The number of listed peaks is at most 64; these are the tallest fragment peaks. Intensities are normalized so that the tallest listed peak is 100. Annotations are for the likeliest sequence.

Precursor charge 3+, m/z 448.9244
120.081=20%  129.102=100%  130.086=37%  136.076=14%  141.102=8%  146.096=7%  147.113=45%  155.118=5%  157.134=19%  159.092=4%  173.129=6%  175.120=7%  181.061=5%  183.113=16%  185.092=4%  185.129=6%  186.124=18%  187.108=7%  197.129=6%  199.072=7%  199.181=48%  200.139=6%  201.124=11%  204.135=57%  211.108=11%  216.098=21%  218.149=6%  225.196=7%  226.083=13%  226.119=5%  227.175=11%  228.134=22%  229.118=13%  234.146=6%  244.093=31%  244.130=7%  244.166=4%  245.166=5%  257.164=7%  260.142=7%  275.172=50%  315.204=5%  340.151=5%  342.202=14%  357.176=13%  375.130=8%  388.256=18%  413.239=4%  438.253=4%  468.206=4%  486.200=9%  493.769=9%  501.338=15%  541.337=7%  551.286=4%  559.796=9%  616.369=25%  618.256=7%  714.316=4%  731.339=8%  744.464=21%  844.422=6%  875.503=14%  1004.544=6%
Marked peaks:
147.113: y1 +K
204.135: y2 +G
275.172: y3 +A
388.256: y4 +L
501.338: y5 +L
616.369: y6 +D
744.464: y7 +K
875.503: y8 +M
438.253: y8++
1004.544: y9 +E
559.796: y10++ +N
227.175: b2 +IL
844.422: b7
129.102: y1-H2O
130.086: y1-NH3
186.124: y2-H2O
187.108: y2-NH3
493.769: y9-H2O++
551.286: y10-NH3++
199.181: a2
157.134: int(LA-CO)
185.129: int(LA)
200.139: int(LN-CO)
201.124: int(DL-CO)
216.098: int(NE-CO)
226.083: int(NE-H2O)
228.134: int(LN)
229.118: int(DL)
244.093: int(NE)
244.130: int(KD)
260.142: int(MK)
342.202: int(DLL)
357.176: int(LNE)
413.239: int(DLLA)
Candidate: ILNEMKDLLAGK (confident, 99%)
Modified residues: none; Molecular formula: C59H105N15O18S; Error: +2.3 ppm; Intensity explained: 76%; Backbone bonds with an ion: 10 of 11; Taxon: Treponema denticola; Observed mass: 1343.751 Da; Order not shown by the fragments: none

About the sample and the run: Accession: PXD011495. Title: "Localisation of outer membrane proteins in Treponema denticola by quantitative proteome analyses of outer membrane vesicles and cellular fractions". The specimen is from Treponema denticola ATCC 35405. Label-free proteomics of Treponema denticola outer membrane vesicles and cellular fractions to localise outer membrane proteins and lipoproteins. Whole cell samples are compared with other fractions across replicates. The sample: strain: ATCC 35405. The protease here was trypsin. Spectra were recorded on Q Exactive using HCD fragmentation.